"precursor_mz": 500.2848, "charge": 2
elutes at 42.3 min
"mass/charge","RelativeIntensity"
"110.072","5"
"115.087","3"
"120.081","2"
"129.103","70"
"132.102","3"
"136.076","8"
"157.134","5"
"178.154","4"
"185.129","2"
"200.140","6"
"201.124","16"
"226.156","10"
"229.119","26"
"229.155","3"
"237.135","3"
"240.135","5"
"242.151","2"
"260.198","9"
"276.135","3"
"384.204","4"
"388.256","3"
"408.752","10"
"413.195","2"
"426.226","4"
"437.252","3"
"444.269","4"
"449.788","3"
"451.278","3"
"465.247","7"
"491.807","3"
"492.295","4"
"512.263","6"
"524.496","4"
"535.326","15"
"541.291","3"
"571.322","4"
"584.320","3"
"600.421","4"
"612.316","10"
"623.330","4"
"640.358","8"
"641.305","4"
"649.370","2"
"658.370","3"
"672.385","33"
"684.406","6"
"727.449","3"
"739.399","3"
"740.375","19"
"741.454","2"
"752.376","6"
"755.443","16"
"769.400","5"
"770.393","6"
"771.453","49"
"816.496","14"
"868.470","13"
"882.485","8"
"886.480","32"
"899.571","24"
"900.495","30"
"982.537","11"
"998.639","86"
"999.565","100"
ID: VEVHFQKI
Estimated probability: 99%
Competing matches: none close
Modified residues: none
Molecular formula: C47H74N12O12
Theoretical neutral mass: 998.5549 Da
Mass error: +0.1 ppm
Intensity explained: 48%
Bond coverage: 7 of 7
Residues whose order the peaks leave open: none
Peaks accounted for: 132.102: y1, 260.198: y2, 388.256: y3, 535.326: y4, 672.385: y5, 771.453: y6, 900.495: y7, 229.119: b2, 465.247: b4, 612.316: b5, 740.375: b6, 868.470: b7, 882.485: y7-H2O, 426.226: b7-NH3²⁺, 201.124: a2, 437.252: a4, 584.320: a5, 999.565: precursor, 384.204: int VHF, 413.195: int HFQ, 512.263: int VHFQ, 541.291: int HFQK, 110.072: immonium H, 120.081: immonium F

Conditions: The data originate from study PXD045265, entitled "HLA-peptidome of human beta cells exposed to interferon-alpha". The sample analysed here came from Homo sapiens. Experimental condition: strain: ECN90 beta-cell line; material: pancreatic beta cells; treatment: interferon-alpha; fraction: even HPLC fractions pool. The spectra come from peptides that were not subjected to protease digestion. Measurements were performed with Q Exactive HF as the instrument.